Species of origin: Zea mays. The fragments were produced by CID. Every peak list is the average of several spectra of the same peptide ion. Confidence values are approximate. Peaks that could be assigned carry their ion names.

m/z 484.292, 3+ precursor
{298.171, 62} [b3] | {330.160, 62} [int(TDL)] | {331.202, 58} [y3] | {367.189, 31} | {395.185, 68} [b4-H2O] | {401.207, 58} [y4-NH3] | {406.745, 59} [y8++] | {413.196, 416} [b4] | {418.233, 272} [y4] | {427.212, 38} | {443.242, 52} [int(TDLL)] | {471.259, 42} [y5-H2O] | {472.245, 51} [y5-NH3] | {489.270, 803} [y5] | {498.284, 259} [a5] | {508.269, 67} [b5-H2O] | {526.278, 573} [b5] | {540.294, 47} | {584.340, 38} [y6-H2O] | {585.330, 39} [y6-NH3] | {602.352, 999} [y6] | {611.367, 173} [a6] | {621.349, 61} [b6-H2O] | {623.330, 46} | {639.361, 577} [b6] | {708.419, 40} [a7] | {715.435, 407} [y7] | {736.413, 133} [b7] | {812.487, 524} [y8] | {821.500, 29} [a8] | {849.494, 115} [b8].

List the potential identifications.
PVTDLLPIIASGVR, confident, 99%